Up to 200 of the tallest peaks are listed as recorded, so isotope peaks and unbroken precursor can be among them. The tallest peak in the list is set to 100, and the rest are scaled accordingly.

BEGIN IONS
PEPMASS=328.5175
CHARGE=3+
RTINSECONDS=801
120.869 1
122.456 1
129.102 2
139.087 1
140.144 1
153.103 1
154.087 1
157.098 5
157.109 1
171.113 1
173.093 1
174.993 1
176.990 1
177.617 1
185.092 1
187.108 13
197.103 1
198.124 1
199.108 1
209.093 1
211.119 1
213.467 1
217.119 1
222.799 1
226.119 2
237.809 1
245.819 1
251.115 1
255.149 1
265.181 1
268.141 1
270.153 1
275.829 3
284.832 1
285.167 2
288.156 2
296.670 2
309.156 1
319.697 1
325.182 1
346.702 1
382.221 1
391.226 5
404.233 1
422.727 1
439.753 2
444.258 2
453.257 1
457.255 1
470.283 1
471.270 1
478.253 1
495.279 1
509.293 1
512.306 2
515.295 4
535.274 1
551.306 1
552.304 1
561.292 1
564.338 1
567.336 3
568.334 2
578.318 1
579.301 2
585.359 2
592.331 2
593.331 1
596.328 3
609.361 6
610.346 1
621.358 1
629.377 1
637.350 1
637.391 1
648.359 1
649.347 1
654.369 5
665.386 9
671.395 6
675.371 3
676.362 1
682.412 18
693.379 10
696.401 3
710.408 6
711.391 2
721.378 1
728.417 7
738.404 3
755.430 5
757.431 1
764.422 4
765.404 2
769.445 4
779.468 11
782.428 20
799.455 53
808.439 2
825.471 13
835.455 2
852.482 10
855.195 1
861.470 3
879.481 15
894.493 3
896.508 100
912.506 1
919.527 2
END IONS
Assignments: a2 = 157.098, internal TP-CO = 171.113, b2 = 185.092, y2 = 187.108, internal PQ-CO = 198.124, internal TP = 199.108, internal PQ = 226.119, internal QR = 285.167, y3 = 288.156, internal PQR = 382.221, y7-H2O(2+) = 391.226, y8-H2O(2+) = 439.753, y4 = 444.258, internal PQRA = 453.257, internal QRAR = 512.306, y5 = 515.295, internal PQRAR = 609.361, y6-NH3 = 654.369, y6 = 671.395, internal PQRART = 710.408, y7-NH3 = 782.428, y7 = 799.455, y8-NH3 = 879.481, b8 = 894.493, y8 = 896.508
Putative peptide: SPQRARTPA, 99%
Molecular formula: C40H70N16O13
Precursor mass error: -0.2 ppm
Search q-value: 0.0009
Measured neutral mass: 982.531 Da
Stretches of unproven order: none

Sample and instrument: Taxonomy: Homo sapiens. Note that the peptides were measured with no protease digestion. The instrument was orbitrap.